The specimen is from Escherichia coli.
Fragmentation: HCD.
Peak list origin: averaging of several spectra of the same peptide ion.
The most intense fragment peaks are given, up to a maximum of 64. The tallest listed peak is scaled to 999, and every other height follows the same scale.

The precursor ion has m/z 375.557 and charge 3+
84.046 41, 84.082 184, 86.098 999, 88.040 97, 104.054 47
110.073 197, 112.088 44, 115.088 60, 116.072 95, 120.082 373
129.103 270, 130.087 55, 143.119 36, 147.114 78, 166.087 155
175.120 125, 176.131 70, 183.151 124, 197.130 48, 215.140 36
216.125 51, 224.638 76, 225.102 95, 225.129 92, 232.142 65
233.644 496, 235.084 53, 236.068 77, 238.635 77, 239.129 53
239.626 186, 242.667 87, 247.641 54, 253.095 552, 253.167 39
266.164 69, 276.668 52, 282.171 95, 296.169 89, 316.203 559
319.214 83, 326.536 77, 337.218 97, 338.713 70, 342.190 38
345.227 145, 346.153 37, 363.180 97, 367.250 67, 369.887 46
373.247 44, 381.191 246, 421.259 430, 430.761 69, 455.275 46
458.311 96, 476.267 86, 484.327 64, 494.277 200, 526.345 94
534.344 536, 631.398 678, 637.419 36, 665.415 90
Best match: DHKLPIRVF [99%]
Mods: none
Formula: C53H85N15O12
Calculated mass: 1123.6502 Da
Explained intensity: 65%
Stretches of unproven order: none
Fragment annotation:
m/z 84.082: K-17 immonium
m/z 86.098: L/I immonium
m/z 88.040: a1
m/z 110.073: H immonium
m/z 112.088: R-17 immonium
m/z 120.082: F immonium
m/z 166.087: y1
m/z 225.102: a2
m/z 235.084: b2-18
m/z 238.635: b4-18^2
m/z 239.129: b4-17^2
m/z 247.641: b4^2
m/z 253.095: b2
m/z 266.164: int. HK
m/z 296.169: b5^2
m/z 316.203: y5^2
m/z 337.218: y8^3
m/z 363.180: b3-18
m/z 367.250: int. PIR
m/z 369.887: parent-17^3
m/z 381.191: b3
m/z 421.259: y3
m/z 430.761: b7^2
m/z 476.267: b4-18
m/z 494.277: b4
m/z 534.344: y4
m/z 631.398: y5